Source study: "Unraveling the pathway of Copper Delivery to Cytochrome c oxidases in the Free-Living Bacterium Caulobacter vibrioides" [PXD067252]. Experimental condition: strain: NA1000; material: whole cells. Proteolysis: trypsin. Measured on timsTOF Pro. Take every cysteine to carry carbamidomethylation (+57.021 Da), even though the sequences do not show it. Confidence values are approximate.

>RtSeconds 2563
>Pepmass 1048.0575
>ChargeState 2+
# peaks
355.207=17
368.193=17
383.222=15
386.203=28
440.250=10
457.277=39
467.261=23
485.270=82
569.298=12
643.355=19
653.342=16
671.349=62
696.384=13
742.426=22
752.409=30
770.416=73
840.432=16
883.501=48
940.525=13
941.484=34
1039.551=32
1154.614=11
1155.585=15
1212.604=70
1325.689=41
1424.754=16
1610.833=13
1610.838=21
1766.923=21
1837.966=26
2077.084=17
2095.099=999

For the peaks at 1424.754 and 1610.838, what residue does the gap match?
The spacing of 186.084 matches tryptophan (W), whose residue mass is 186.079.

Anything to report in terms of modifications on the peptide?
The answer is no.

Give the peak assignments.
355.207 -> y3 +AHK, 696.384 -> y6 +PML, 840.432 -> y8 +SG, 941.484 -> y9 +T, 1155.585 -> y11 +DV, 1212.604 -> y12 +G, 1325.689 -> y13 +I, 1424.754 -> y14 +V, 1610.838 -> y15 +W, 1766.923 -> y17 +GV, 1837.966 -> y18 +A, 386.203 -> b5, 485.270 -> b6 +V, 671.349 -> b7 +W, 770.416 -> b8 +V, 883.501 -> b9 +I, 940.525 -> b10 +G, 1154.614 -> b12 +DV, 368.193 -> b5-18, 467.261 -> b6-18, 653.342 -> b7-18, 752.409 -> b8-18, 457.277 -> a6, 643.355 -> a7, 742.426 -> a8, 2095.099 -> precursor

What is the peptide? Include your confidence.
1) TGVAGVWVIGDVTSGPMLAHK - 0.99

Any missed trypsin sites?
Missed cleavages: none.

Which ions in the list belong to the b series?
b5, b6, b7, b8, b9, b10 and b12.

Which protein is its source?
Dihydrolipoyl dehydrogenase (CCNA_00346, A0A0H3C3C8), residues 303 to 323.